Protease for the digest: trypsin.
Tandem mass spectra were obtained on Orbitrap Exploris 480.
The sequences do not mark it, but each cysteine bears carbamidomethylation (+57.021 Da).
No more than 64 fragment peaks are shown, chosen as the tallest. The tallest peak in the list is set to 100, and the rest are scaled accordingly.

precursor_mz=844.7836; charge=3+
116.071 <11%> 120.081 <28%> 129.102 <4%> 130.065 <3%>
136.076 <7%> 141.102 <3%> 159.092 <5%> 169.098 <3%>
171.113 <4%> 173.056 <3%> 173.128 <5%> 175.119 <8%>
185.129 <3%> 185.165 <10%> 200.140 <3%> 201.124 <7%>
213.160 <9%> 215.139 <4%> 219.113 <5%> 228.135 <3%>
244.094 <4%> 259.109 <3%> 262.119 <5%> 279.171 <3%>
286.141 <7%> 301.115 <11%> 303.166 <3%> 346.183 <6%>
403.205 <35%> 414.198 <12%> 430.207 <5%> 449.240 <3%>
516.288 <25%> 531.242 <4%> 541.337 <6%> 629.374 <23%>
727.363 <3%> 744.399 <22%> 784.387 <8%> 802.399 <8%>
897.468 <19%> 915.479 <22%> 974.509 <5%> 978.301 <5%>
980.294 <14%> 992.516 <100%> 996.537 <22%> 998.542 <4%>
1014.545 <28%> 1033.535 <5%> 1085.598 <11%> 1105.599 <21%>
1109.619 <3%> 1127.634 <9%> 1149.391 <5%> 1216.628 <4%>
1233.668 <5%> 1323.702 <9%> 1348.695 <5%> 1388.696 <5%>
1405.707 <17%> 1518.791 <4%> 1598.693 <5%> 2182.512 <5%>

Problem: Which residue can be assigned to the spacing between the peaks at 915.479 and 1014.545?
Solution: Here the gap is 99.066, a match for valine (V) with its residue mass of 99.068.

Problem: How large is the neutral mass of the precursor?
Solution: 2531.329 Da, i.e. (m/z − 1.00728) × 3.

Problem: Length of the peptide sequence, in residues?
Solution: The peptide has 25 residues.

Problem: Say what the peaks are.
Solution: 120.081 (immonium F); 171.113 (int. LG); 173.056 (int. GD); 173.128 (int. IS-CO); 175.119 (y1); 185.165 (a2); 201.124 (int. IS); 213.160 (b2); 228.135 (int. LGG); 244.094 (int. DQ); 286.141 (int. IGD); 301.115 (int. GDQ); 346.183 (y3); 403.205 (y4); 414.198 (int. IGDQ); 516.288 (y5); 541.337 (b6); 629.374 (y6); 744.399 (y7); 897.468 (b10-H2O); 915.479 (b10); 974.509 (y9-H2O); 992.516 (y9); 996.537 (b11-H2O); 1014.545 (b11); 1105.599 (y10); 1109.619 (b12-H2O); 1127.634 (b12); 1216.628 (y11-NH3); 1233.668 (y11); 1348.695 (y12); 1405.707 (y13); 1518.791 (y14)

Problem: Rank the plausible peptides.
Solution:
1) VLGTGISDTAVIGDQLFTDILGGNR, confident, 99%